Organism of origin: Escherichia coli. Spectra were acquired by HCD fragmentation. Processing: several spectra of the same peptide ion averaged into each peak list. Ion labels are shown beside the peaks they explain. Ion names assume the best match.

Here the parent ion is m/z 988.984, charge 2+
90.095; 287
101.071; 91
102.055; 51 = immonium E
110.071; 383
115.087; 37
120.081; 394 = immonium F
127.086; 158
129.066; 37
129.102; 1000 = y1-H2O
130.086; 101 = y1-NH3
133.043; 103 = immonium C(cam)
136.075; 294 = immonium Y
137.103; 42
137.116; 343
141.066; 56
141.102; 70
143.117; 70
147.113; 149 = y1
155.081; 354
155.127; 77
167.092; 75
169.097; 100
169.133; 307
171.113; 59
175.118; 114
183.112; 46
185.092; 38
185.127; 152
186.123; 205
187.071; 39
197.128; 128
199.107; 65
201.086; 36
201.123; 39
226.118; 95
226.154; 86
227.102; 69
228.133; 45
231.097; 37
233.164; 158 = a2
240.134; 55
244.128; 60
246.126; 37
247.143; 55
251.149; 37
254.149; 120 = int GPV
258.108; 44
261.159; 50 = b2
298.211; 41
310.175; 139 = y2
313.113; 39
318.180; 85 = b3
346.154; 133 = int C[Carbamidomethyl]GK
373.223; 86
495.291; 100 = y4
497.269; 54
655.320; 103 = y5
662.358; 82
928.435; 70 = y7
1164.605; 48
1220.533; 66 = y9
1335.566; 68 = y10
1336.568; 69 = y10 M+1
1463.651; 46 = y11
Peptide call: IFGPVKDYEC[Carbamidomethyl]LC[Carbamidomethyl]GKYK
Estimated confidence: confident
Alternatives: -
Formula: C90H137N21O25S2
Calculated mass: 1975.9536 Da
Share of listed intensity explained: 43%
Cleavages seen: 10 of 15
Source protein: DNA-directed RNA polymerase subunit beta' (rpoC, P0A8T7)
Protein positions: 61-76
Order not fixed by the main ion series: I1-F2, P4-V5, Y8-E9, C10-L11, G13-K14